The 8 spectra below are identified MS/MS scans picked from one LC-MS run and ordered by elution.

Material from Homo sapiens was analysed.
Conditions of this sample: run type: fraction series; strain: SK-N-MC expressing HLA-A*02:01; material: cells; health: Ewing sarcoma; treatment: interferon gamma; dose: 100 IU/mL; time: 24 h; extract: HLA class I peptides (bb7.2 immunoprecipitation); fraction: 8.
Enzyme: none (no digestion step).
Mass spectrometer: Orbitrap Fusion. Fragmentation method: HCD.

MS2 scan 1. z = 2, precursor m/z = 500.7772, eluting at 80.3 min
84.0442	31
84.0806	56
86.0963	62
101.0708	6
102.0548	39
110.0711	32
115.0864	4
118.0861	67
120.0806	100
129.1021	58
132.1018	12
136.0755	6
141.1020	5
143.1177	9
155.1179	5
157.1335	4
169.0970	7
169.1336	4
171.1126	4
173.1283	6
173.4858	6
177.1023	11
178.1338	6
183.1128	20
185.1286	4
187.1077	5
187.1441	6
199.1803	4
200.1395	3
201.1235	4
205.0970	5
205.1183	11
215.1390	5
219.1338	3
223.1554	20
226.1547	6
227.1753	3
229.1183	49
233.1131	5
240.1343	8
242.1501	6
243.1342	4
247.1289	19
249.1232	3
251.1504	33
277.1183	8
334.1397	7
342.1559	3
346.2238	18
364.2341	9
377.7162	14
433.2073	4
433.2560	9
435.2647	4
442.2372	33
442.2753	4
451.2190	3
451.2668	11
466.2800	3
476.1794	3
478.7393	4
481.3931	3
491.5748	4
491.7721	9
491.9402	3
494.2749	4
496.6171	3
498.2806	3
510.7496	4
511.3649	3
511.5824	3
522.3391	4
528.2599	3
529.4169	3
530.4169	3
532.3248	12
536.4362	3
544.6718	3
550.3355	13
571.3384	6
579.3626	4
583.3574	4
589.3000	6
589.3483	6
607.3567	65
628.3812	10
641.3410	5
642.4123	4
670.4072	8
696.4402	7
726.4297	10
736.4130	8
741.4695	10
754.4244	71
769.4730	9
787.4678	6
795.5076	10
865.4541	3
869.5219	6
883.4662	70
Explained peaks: 118.0861 = y1; 247.1289 = y2; 451.2190 = y4; 251.1504 = b2; 364.2341 = b3; 451.2668 = b4; 550.3355 = b5; 607.3567 = b6; 754.4244 = b7; 377.7162 = b7++; 883.4662 = b8; 442.2372 = b8++; 229.1183 = y2-H2O; 433.2073 = y4-H2O; 346.2238 = b3-H2O; 433.2560 = b4-H2O; 532.3248 = b5-H2O; 589.3483 = b6-H2O; 736.4130 = b7-H2O; 865.4541 = b8-H2O; 223.1554 = a2; 522.3391 = a5; 579.3626 = a6; 726.4297 = a7; 491.7721 = parent-H2O++; 169.0970 = int. SV-H2O; 173.1283 = int. LS-CO; 177.1023 = int. GF-CO; 183.1128 = int. LS-H2O; 187.1077 = int. SV; 199.1803 = int. LL-CO; 201.1235 = int. LS; 205.0970 = int. GF; 227.1753 = int. LL; 249.1232 = int. FE-CO; 277.1183 = int. FE; 334.1397 = int. GFE; 84.0442 = imm E-H2O; 86.0963 = imm L/I; 102.0548 = imm E; 110.0711 = imm H; 120.0806 = imm F
Possible peptides:
* HLLSVGFEV | very high, 99%
Mods: none; Molecular formula: C47H73N11O13; Error: +0.9 ppm; Bond coverage: 7 of 8; Protein: Zinc finger protein 81 (ZNF81, P51508); Location: 56-64; Observed mass: 999.540 Da; Order not shown by the fragments: H1-L2

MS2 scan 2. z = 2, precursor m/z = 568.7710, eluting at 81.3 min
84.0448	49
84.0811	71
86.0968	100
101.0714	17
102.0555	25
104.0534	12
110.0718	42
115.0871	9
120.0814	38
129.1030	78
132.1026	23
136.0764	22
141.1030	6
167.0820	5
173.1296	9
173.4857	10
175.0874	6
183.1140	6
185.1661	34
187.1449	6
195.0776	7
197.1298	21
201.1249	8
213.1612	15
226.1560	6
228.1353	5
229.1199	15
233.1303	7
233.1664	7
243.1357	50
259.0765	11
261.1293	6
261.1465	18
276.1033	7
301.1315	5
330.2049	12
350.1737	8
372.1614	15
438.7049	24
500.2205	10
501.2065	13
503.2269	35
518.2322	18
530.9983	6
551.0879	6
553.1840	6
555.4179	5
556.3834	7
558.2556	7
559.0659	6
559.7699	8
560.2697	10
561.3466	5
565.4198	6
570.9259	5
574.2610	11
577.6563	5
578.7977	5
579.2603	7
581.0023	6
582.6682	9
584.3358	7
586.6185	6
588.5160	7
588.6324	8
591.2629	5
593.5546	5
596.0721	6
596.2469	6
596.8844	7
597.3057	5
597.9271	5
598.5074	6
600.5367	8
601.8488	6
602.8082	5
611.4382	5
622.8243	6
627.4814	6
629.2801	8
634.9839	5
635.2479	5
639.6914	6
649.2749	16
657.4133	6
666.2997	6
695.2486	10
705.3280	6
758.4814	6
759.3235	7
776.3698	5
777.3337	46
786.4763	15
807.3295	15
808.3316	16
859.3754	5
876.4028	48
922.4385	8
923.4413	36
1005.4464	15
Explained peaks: 132.1026 = y1; 261.1465 = y2; 276.1033 = b2; 518.2322 = b4; 649.2749 = b5; 777.3337 = b6; 876.4028 = b7; 1005.4464 = b8; 243.1357 = y2-H2O; 259.0765 = b2-NH3; 372.1614 = b3-NH3; 500.2205 = b4-H2O; 501.2065 = b4-NH3; 759.3235 = b6-H2O; 859.3754 = b7-NH3; 101.0714 = a1; 559.7699 = parent-H2O++; 84.0448 = imm E-H2O; 86.0968 = imm L/I; 102.0555 = imm E; 104.0534 = imm M; 560.2697 = parent-H2O++ isotope
Possible peptides:
* QM[Oxidation]LEMQVEL | very high, 99%
Mods: oxidation on M2; Molecular formula: C47H81N11O17S2; Error: +1.9 ppm; Bond coverage: 6 of 8; Protein: A-kinase anchor protein 9 (AKAP9, Q99996); Location: 3132-3140; Observed mass: 1135.527 Da; Order not shown by the fragments: Q1-M2, L3-E4

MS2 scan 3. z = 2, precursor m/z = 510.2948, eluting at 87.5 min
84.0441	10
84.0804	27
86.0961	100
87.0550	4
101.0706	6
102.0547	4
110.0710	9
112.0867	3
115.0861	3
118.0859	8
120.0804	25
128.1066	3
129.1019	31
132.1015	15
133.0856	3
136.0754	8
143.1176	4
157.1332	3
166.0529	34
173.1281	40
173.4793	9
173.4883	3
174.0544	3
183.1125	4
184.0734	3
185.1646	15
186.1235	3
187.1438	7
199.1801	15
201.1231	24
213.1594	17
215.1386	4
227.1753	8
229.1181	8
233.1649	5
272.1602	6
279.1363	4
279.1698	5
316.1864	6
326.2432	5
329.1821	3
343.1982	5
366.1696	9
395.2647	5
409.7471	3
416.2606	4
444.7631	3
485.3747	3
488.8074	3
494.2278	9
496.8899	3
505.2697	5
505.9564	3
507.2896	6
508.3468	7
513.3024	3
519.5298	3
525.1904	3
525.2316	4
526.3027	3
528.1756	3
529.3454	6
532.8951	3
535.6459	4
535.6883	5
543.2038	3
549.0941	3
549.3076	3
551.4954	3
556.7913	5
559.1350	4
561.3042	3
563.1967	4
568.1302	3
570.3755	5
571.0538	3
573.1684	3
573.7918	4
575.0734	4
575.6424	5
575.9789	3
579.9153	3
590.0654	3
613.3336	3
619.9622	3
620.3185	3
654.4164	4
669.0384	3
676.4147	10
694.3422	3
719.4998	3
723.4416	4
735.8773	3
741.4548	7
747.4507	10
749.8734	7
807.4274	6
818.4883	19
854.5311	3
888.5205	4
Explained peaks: 166.0529 = y1; 279.1363 = y2; 366.1696 = y3; 494.2278 = y4; 694.3422 = y6; 807.4274 = y7; 213.1594 = b2; 326.2432 = b3; 654.4164 = b6; 741.4548 = b7; 854.5311 = b8; 102.0547 = y1-CH4SO; 215.1386 = y2-CH4SO; 395.2647 = b4-H2O; 508.3468 = b5-H2O; 723.4416 = b7-H2O; 185.1646 = a2; 329.1821 = int. SIQ; 84.0441 = imm Q-NH3; 86.0961 = imm L/I; 101.0706 = imm Q
Possible peptides:
* VLISIQSLM[Oxidation] | very high, 99%
Mods: oxidation on M9; Molecular formula: C45H82N10O14S; Error: +1.7 ppm; Bond coverage: 6 of 8; Protein: Ubiquitin-conjugating enzyme E2 Z (UBE2Z, Q9H832); Location: 209-217; Observed mass: 1018.575 Da; Order not shown by the fragments: V1-L2, S4-I5

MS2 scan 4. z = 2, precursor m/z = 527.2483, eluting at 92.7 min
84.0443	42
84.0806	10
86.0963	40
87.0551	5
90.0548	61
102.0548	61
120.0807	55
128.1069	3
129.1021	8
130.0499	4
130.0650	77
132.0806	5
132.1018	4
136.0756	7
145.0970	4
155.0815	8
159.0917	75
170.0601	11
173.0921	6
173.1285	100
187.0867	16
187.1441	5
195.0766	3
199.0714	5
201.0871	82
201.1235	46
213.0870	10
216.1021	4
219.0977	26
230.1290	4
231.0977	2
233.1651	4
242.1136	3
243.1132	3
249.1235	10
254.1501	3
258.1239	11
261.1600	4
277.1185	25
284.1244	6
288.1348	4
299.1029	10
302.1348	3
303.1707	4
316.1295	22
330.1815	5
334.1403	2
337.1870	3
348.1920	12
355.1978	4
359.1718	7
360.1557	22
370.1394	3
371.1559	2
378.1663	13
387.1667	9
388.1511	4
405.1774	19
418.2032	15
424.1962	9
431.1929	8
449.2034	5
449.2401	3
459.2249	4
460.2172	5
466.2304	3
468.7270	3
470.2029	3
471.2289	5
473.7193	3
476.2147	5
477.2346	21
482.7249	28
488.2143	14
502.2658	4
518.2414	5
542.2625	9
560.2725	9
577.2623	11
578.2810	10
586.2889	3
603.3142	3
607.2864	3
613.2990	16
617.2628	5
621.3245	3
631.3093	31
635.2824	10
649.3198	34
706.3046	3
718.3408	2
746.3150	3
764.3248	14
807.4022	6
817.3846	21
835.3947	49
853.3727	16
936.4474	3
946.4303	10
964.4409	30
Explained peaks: 90.0548 = y1; 219.0977 = y2; 405.1774 = y3; 476.2147 = y4; 577.2623 = y5; 706.3046 = y6; 853.3727 = y7; 201.1235 = b2; 348.1920 = b3; 477.2346 = b4; 578.2810 = b5; 649.3198 = b6; 835.3947 = b7; 964.4409 = b8; 201.0871 = y2-H2O; 387.1667 = y3-H2O; 330.1815 = b3-H2O; 459.2249 = b4-H2O; 560.2725 = b5-H2O; 631.3093 = b6-H2O; 817.3846 = b7-H2O; 946.4303 = b8-H2O; 173.1285 = a2; 449.2401 = a4; 621.3245 = a6; 807.4022 = a7; 936.4474 = a8; 518.2414 = parent-H2O++; 145.0970 = int. TA-CO; 155.0815 = int. TA-H2O; 173.0921 = int. TA; 213.0870 = int. ET-H2O; 230.1290 = int. AW-CO; 231.0977 = int. ET; 233.1651 = int. LF-CO; 249.1235 = int. FE-CO; 258.1239 = int. AW; 261.1600 = int. LF; 277.1185 = int. FE; 284.1244 = int. ETA-H2O; 288.1348 = int. WE-CO; 302.1348 = int. ETA; 316.1295 = int. WE; 359.1718 = int. TAW; 360.1557 = int. FET-H2O; 378.1663 = int. FET; 449.2034 = int. FETA; 488.2143 = int. ETAW; 84.0443 = imm E-H2O; 86.0963 = imm L/I; 102.0548 = imm E; 120.0807 = imm F; 159.0917 = imm W
Possible peptides:
* SLFETAWEA | very high, 99%
Mods: none; Molecular formula: C49H68N10O16; Error: +0.5 ppm; Bond coverage: 7 of 8; Protein: Kinetochore-associated protein 1 (KNTC1, P50748); Location: 773-781; Observed mass: 1052.482 Da; Order not shown by the fragments: S1-L2

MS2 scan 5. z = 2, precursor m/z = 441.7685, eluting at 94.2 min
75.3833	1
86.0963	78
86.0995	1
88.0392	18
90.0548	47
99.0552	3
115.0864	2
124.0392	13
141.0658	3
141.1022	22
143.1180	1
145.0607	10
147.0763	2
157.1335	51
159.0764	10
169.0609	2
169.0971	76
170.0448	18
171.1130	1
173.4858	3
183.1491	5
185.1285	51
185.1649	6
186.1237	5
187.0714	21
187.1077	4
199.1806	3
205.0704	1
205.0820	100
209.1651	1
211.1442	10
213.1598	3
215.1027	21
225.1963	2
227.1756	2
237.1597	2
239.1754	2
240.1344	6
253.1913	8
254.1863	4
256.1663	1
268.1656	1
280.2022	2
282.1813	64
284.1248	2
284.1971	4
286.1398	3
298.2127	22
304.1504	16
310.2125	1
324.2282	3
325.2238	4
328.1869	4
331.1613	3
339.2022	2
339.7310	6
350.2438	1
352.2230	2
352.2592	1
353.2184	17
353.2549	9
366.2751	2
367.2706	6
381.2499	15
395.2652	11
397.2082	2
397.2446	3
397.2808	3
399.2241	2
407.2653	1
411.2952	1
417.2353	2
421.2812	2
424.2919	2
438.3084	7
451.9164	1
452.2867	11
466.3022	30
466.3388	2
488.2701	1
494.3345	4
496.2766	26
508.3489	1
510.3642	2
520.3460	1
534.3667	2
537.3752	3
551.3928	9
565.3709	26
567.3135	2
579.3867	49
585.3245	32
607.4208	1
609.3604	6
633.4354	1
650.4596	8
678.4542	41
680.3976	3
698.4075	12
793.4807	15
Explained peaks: 90.0548 = y1; 205.0820 = y2; 304.1504 = y3; 417.2353 = y4; 488.2701 = y5; 585.3245 = y6; 698.4075 = y7; 185.1285 = b2; 298.2127 = b3; 395.2652 = b4; 466.3022 = b5; 579.3867 = b6; 678.4542 = b7; 793.4807 = b8; 187.0714 = y2-H2O; 286.1398 = y3-H2O; 399.2241 = y4-H2O; 567.3135 = y6-H2O; 680.3976 = y7-H2O; 280.2022 = b3-H2O; 157.1335 = a2; 367.2706 = a4; 438.3084 = a5; 551.3928 = a6; 650.4596 = a7; 141.1022 = int. PA-CO; 169.0971 = int. PA; 183.1491 = int. LP-CO; 185.1649 = int. LV-CO; 187.1077 = int. VD-CO; 199.1806 = int. LL-CO; 211.1442 = int. LP; 213.1598 = int. LV; 215.1027 = int. VD; 227.1756 = int. LL; 282.1813 = int. LPA; 284.1971 = int. ALV; 324.2282 = int. LLP; 328.1869 = int. LVD; 381.2499 = int. PALV; 496.2766 = int. PALVD; 86.0963 = imm L/I; 88.0392 = imm D
Possible peptides:
* ALLPALVDA | very high, 99%
Mods: none; Molecular formula: C41H71N9O12; Error: +0.3 ppm; Bond coverage: 7 of 8; Protein: AP-5 complex subunit zeta-1 (AP5Z1, O43299); Location: 452-460; Observed mass: 881.522 Da; Order not shown by the fragments: A1-L2

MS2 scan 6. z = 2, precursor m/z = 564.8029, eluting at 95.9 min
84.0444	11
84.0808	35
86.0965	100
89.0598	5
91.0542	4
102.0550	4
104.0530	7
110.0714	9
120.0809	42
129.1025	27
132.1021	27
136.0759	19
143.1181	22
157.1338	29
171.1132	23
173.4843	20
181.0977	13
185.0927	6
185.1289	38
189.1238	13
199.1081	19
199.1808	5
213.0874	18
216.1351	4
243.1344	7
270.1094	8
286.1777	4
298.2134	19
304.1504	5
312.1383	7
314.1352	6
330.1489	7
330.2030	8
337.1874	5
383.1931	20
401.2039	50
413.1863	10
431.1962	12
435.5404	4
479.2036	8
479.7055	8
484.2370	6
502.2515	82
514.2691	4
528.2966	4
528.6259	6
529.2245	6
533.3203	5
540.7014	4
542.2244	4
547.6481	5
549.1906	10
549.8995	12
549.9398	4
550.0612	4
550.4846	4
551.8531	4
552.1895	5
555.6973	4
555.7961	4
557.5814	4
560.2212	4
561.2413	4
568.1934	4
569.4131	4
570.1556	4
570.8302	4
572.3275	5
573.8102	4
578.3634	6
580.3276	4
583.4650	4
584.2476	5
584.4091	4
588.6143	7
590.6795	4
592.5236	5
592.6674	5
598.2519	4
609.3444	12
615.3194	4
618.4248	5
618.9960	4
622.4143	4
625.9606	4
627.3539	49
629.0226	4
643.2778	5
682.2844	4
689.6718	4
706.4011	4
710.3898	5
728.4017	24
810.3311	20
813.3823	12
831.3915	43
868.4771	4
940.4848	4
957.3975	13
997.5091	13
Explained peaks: 132.1021 = y1; 189.1238 = y2; 304.1504 = y3; 401.2039 = y4; 502.2515 = y5; 831.3915 = y8; 185.1289 = b2; 298.2134 = b3; 627.3539 = b6; 728.4017 = b7; 940.4848 = b9; 997.5091 = b10; 171.1132 = y2-H2O; 383.1931 = y4-H2O; 484.2370 = y5-H2O; 813.3823 = y8-H2O; 609.3444 = b6-H2O; 710.3898 = b7-H2O; 157.1338 = a2; 555.7961 = parent-H2O++; 181.0977 = int. PT-H2O; 185.0927 = int. PD-CO; 199.1081 = int. PT; 213.0874 = int. PD; 270.1094 = int. PDG; 312.1383 = int. PTM-H2O; 314.1352 = int. TPD; 330.1489 = int. PTM; 431.1962 = int. PTMT; 643.2778 = int. PTMTPD; 86.0965 = imm L/I; 104.0530 = imm M
Possible peptides:
* ALLPTMTPDGL | very high, 99%
Mods: none; Molecular formula: C50H85N11O16S; Error: +1.4 ppm; Bond coverage: 7 of 10; Protein: Splicing factor U2AF 65 kDa subunit (U2AF2, P26368); Location: 120-130; Observed mass: 1127.591 Da; Order not shown by the fragments: A1-L2, P4-M6

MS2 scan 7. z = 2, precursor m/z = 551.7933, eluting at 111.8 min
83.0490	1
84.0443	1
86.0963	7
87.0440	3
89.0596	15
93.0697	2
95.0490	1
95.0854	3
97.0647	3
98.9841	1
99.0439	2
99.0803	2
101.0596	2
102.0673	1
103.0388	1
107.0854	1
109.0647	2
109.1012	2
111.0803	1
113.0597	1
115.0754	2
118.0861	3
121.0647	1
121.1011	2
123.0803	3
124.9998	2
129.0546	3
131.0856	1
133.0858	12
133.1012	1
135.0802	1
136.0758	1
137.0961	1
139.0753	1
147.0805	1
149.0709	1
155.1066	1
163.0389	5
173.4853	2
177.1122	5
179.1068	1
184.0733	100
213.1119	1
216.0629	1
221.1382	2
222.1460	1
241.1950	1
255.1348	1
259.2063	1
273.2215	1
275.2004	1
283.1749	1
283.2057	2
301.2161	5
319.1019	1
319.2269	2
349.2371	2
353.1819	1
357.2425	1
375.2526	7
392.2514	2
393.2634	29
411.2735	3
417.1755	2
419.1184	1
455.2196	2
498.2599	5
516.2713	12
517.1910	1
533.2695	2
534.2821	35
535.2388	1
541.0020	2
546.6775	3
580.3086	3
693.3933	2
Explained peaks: 118.0861 = y1; 353.1819 = b3; 580.3086 = b5; 693.3933 = b6; 84.0443 = a1; 86.0963 = imm L/I; 136.0758 = imm Y
Possible peptides:
* [Gln->pyro-Glu]-QLQNLLYEV | high, 90%
Mods: cyclisation to pyroglutamate on the N-terminus; Molecular formula: C51H79N11O16; Error: +1.3 ppm; Bond coverage: 4 of 8; Protein: THO complex subunit 5 (THOC5, Q13769); Location: 129-137; Observed mass: 1101.572 Da; Order not shown by the fragments: Q1-Q3, N4-L5, Y7-E8

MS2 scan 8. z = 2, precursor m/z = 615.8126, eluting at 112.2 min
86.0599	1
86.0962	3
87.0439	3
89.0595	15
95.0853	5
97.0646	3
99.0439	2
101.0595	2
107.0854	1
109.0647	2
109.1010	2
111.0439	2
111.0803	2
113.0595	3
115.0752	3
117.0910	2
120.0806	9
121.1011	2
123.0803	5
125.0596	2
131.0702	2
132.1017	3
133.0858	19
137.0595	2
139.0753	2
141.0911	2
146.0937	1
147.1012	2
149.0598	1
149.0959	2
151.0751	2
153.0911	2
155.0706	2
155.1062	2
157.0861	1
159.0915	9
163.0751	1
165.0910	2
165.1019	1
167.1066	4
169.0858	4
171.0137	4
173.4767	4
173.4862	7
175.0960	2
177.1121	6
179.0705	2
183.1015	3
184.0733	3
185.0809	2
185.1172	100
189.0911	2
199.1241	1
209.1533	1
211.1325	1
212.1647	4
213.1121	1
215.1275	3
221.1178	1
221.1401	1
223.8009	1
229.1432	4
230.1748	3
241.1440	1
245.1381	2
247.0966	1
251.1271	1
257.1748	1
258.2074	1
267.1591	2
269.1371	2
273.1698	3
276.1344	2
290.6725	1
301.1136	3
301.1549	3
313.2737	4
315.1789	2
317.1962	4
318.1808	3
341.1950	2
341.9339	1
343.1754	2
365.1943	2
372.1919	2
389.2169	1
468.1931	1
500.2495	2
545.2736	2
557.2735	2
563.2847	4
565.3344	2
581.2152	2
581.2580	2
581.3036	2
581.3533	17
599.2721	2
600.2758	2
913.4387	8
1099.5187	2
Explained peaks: 132.1017 = y1; 318.1808 = y2; 372.1919 = b3; 500.2495 = b4; 557.2735 = b5; 913.4387 = b8; 1099.5187 = b9; 86.0962 = imm L/I; 120.0806 = imm F; 159.0915 = imm W
Possible peptides:
* [Gln->pyro-Glu]-QLFQGDQIWL | high, 90%
Mods: cyclisation to pyroglutamate on the N-terminus; Molecular formula: C59H83N13O16; Error: +2.1 ppm; Bond coverage: 5 of 9; Protein: Caprin-2 (CAPRIN2, Q6IMN6); Location: 1093-1102; Observed mass: 1229.611 Da; Order not shown by the fragments: Q1-F3, D6-I8